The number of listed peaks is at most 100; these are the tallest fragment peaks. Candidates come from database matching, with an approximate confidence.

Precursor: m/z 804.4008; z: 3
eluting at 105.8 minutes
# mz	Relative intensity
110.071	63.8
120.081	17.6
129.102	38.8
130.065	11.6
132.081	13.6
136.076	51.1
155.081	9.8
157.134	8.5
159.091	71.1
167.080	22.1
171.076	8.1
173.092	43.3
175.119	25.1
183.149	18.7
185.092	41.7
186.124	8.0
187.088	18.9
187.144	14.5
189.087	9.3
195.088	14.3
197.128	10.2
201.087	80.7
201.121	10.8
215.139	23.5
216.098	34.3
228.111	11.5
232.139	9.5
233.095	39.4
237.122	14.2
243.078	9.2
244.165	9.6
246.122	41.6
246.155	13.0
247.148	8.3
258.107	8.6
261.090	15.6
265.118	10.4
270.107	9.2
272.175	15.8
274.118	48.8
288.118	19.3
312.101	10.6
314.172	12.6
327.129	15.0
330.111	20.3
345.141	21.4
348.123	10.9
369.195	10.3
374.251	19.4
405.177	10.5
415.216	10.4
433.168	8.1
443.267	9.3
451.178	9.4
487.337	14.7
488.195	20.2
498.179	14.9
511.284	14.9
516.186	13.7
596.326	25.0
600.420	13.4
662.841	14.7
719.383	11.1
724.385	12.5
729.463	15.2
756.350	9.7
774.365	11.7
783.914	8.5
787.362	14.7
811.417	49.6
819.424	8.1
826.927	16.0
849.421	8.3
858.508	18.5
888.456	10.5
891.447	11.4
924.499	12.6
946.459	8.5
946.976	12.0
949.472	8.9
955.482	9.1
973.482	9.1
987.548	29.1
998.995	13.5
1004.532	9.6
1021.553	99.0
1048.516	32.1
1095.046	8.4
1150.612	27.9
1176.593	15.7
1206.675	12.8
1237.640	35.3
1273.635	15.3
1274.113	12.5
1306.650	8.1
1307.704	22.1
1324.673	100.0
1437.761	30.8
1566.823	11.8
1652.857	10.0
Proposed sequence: AEITSQESQISSYEEELLKAR
P(correct): 99%
Modified residues: none
Explained intensity: 34%
Bond coverage: 18 of 20
Source protein: Epidermal growth factor receptor substrate 15 (Eps15, P42567)
Location: 431-451
Protein's organism: Mus musculus
Residues whose order the peaks leave open: A1-E2, S8-Q9
Peak assignments: 1324.673 [y11], 201.087 [b2], 136.076 [imm Y], 173.092 [a2], 1237.640 [y10], 1437.761 [y12], 987.548 [y8], 1150.612 [y9], 175.119 [y1], 345.141 [SQE internal], 374.251 [y3], 858.508 [y7], 826.927 [y14++], 729.463 [y6], 327.129 [SQE-H2O internal], 662.841 [y11++], 487.337 [y4], 998.995 [y17++], 600.420 [y5], 246.155 [y2], 314.172 [b3], 946.976 [y16-NH3++], 891.447 [y15++], 719.383 [y12++], 415.216 [b4], 1652.857 [y14], 955.482 [y16++]
Probable second peptide in the scan: EMSWIADTYASTIGHYDINAHAC[Carbamidomethyl]VTGKPISQGGIHGR [z=5] - 232.139 [y2], 261.090 [b2], 348.123 [b3], 596.326 [y6], 724.385 [y7], 811.417 [y8], 924.499 [y9], 1021.553 [y10], 1206.675 [y12], 1566.823 [y15]

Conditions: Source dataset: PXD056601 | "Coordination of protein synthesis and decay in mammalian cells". The sample was prepared from Mus musculus. Protease for the digest: trypsin. How were the spectra acquired? On Orbitrap Exploris 480, using HCD.